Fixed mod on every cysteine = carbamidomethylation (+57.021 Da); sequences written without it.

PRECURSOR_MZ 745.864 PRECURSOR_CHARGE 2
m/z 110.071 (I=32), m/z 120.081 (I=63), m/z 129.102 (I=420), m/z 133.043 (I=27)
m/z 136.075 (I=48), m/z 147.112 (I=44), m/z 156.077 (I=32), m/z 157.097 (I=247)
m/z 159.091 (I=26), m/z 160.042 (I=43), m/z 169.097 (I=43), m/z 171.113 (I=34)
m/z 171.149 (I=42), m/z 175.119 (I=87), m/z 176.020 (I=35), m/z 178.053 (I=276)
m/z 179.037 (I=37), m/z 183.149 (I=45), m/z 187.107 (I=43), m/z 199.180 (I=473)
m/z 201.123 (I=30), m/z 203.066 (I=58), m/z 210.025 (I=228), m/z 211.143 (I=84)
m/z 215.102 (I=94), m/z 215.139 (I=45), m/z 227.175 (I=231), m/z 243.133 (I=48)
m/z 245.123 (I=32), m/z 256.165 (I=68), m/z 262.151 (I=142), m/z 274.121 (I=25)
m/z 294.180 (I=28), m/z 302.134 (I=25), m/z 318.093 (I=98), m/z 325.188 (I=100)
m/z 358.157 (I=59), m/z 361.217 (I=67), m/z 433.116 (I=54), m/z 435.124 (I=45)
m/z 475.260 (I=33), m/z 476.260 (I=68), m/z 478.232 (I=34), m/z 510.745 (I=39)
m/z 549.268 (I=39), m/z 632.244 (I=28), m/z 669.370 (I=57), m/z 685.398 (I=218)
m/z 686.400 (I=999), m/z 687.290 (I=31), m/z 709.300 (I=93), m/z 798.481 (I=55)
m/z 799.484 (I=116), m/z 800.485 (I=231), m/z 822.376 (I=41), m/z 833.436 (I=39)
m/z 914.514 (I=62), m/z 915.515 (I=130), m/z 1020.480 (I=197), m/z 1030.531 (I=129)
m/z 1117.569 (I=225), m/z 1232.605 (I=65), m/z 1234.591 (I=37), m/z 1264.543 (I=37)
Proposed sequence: LLEDPTLCAMAEK
Assignment confidence: good, 90%
Modified residues: only the fixed ones
Formula: C63H107N15O22S2
Theoretical neutral mass: 1489.7157 Da
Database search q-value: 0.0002
Species: Mus musculus
Observed mass: 1489.713 Da
Order not fixed by the main ion series: E3-D4, P5-T6, M10-E12
Peak identities:
mz,ion
129.102,y1-H2O
133.043,imm C(cam)
147.112,y1
199.180,a2
227.175,b2
478.232,y4
510.745,y9++
549.268,y5
709.300,y6
822.376,y7
1020.480,y9
1264.543,y11

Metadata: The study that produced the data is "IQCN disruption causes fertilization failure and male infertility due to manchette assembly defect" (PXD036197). The analysed material came from Mus musculus. The study examines how loss of the IQ-motif protein IQCN causes sperm head defects and fertilization failure. Calmodulin was immunoprecipitated from testes of wild-type and Iqcn knockout mice (two per group) and co-precipitated proteins were quantified label-free by LC-MS to find calmodulin-binding proteins altered by IQCN loss. The sample: strain: C57BL/6J; material: testis; time: 8 weeks of age; extract: calmodulin immunoprecipitation eluate. Digestion of the proteins employed trypsin. Tandem mass spectra were obtained on Q Exactive HF. Multiply charged fragments may be listed at their singly charged m/z, since the data were charge-deconvoluted.